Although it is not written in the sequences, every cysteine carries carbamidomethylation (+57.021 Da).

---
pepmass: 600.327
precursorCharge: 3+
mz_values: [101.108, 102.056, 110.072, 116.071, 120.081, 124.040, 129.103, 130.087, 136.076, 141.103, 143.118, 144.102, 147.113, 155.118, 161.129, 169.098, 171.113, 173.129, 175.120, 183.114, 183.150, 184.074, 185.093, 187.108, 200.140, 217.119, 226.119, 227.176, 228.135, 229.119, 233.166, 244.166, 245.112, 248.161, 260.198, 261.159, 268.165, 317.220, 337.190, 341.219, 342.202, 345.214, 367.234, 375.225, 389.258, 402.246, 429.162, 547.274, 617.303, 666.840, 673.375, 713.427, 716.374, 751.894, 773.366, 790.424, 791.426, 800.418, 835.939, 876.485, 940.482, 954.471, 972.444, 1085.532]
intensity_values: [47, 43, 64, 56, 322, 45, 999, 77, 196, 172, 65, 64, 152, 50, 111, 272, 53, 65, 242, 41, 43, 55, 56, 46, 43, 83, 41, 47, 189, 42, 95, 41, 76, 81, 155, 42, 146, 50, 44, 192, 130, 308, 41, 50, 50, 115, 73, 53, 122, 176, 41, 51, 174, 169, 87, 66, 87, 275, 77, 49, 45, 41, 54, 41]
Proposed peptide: KAPAVVMLSNDRDNLR
Confidence: secure, 99%
Mods: none
Elemental formula: C75H131N25O24S
Explained intensity: 26%
Protein match: Chromosome disjunction protein 3 (NCU03065, Q7SCS6)
Residues: 188-203
Protein's organism: Neurospora crassa
Order not fixed by the main ion series: M7-D11, R12-D13, N14-L15
What each peak is: 101.11 (a(1)), 175.12 (y(1)), 183.11 (b(2)-17), 200.14 (b(2)), 268.17 (PAV internal), 337.19 (y(5)^2+), 367.23 (PAVV internal), 402.25 (y(3)), 617.30 (y(10)^2+), 666.84 (y(11)^2+), 673.38 (y(5)), 716.37 (y(12)^2+), 751.89 (y(13)^2+), 800.42 (y(14)^2+), 835.94 (y(15)^2+), 972.44 (y(8)-17), 1085.53 (y(9)-17)

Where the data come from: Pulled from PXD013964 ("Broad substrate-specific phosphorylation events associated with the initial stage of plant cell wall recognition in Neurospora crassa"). Taxon: Neurospora crassa. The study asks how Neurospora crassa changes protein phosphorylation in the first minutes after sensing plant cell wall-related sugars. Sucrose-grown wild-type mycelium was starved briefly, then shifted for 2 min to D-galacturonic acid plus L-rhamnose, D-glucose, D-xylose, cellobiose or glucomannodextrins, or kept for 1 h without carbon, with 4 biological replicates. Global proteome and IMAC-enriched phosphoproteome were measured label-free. Recorded for this sample: strain: FGSC 2489; genotype: wild type; medium: Vogel's salts, pre-grown on 2% sucrose; treatment: cellobiose; dose: 0.5%; time: 2 minute. The proteins had been digested by trypsin. MS used: Q Exactive.